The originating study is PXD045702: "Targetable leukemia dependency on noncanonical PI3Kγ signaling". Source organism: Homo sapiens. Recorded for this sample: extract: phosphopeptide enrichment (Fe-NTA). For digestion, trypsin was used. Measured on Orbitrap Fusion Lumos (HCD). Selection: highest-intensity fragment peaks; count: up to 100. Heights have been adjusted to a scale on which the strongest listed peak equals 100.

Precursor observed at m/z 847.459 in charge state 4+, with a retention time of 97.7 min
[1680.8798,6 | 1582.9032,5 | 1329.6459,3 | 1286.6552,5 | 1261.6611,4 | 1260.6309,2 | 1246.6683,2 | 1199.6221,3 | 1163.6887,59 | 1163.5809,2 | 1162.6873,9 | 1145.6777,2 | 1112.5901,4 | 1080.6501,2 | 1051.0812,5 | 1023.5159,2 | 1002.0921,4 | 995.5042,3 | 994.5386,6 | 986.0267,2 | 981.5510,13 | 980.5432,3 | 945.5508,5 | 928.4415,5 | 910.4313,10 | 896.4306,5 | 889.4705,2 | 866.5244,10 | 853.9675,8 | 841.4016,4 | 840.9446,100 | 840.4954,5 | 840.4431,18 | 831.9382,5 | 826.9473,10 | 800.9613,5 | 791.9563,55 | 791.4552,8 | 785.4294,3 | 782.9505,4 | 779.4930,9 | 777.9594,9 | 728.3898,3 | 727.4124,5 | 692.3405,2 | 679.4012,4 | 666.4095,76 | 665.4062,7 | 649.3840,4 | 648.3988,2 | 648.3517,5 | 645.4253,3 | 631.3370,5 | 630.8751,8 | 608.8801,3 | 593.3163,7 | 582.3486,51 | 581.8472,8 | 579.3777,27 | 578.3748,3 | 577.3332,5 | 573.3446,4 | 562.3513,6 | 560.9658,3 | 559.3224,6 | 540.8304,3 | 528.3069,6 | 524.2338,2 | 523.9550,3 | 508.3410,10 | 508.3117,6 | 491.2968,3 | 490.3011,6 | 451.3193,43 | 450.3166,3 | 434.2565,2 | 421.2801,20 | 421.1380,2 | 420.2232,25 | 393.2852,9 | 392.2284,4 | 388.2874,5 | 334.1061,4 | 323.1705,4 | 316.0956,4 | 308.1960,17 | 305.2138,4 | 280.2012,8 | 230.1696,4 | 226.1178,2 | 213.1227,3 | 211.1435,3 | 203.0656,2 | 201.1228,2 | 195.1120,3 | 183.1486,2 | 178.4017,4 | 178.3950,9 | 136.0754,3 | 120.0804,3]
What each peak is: PL-CO internal = 183.15, PP internal = 195.11, IS internal = 201.12, DS internal = 203.07, PL internal = 211.14, PQ internal = 226.12, whole tag = 305.21, PPL internal = 308.20, SMD-H2O internal = 316.10, PPQ internal = 323.17, SMD internal = 334.11, PPPQ internal = 420.22, SSMD internal = 421.14, PPLI internal = 421.28, b1 = 434.26, y1 = 451.32, PPLIS internal = 508.31, b4 2+ = 540.83, y2-NH3 = 562.35, y2 = 579.38, b5-H3PO4 2+ = 582.35, b6-H3PO4 2+ = 630.88, b5 2+ = 631.34, b3 = 648.35, y3-H2O = 648.40, y3-NH3 = 649.38, y3 = 666.41, b7-H3PO4 2+ = 679.40, b7 2+ = 728.39, y4 = 779.49, b9-H3PO4 2+ = 791.96, b9-H2O 2+ = 831.94, b9 2+ = 840.94, y13 2+ = 853.97, y5 = 866.52, b10 2+ = 889.47, b12-H3PO4 2+ = 945.55, y6 = 981.55, b12-NH3 2+ = 986.03, b12 2+ = 994.54, b13-H3PO4 2+ = 1002.09, b13 2+ = 1051.08, b4 = 1080.65, y7 = 1112.59, b5-H3PO4 = 1163.69, y8 = 1199.62, b5 = 1261.66, y9 = 1286.66, b9-H3PO4 = 1582.90, b9 = 1680.88
Best candidate: [+304.2071]-EVDK[+304.2071]T[+79.9663]PPPQPPLISSMDSISQK[+304.2071]
Confidence: very high
Modified residues: a TMTpro tag on the N-terminus, a TMTpro tag on K4, phosphorylation on T5 and a TMTpro tag on K22; Intensity explained: 72%; Bond coverage: 17 of 21; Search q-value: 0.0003; Protein match: Ankyrin repeat and SAM domain-containing protein 1A (ANKS1A, Q92625); Observed mass: 3385.807 Da; Order not fixed by the main ion series: V2-D3, P8-Q9, P11-L12